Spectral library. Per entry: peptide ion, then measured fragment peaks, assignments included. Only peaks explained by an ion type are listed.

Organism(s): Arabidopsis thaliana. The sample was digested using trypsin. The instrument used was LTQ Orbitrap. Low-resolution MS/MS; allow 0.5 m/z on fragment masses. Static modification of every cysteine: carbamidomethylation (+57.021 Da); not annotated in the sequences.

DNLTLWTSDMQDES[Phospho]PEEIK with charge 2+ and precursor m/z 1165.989
371.25,5 [y3-H2O]
426.18,8 [b4-H2O]
539.11,17 [b5-H2O]
557.34,5 [b5]
615.42,34 [y5]
684.36,12 [y6-H3PO4]
685.44,5 [y6-H3PO4 M+1]
725.40,8 [b6-H2O]
726.28,28 [b6-NH3]
727.34,7 [b6-NH3 M+1]
743.47,13 [b6]
744.48,6 [b6 M+1]
764.28,10 [y6-H2O]
782.29,40 [y6]
783.37,6 [y6 M+1]
826.34,11 [b7-H2O]
827.33,12 [b7-NH3]
844.36,10 [b7]
845.39,4 [b7 M+1]
911.06,9 [y7]
928.54,13 [y8-H3PO4]
931.37,7 [b8]
994.91,8 [y16 2+]
1002.52,4 [y17-H3PO4 2+]
1026.46,47 [y8]
1027.50,11 [y8 M+1]
1046.32,7 [b9]
1099.37,12 [y18-H2O 2+]
1108.49,46 [y18 2+]
1116.84,44 [precursor-H3PO4 2+]
1285.46,18 [y10]
1286.32,11 [y10 M+1]
1287.66,6 [b11-H2O]
1305.37,19 [b11]
1306.39,8 [b11 M+1]
1389.59,8 [y12-H3PO4]
1400.44,25 [y11]
1401.35,17 [y11 M+1]
1487.44,54 [y12]
1488.43,20 [y12 M+1]
1490.64,10 [y13-H3PO4]
1491.71,9 [y13-H3PO4 M+1]
1531.60,13 [b13-H2O]
1549.45,34 [b13]
1550.57,21 [b13 M+1]
1588.44,100 [y13]
1589.58,42 [y13 M+1]
1618.42,22 [b14-H3PO4]
1619.55,10 [b14-H3PO4 M+1]
1756.53,16 [y14-H2O]
1757.50,13 [y14-H2O M+1]
1774.62,76 [y14]
1775.60,41 [y14 M+1]
1887.60,10 [y15]
1888.48,8 [y15 M+1]
1942.55,4 [b16]
1943.52,5 [b16 M+1]
How sure: 99%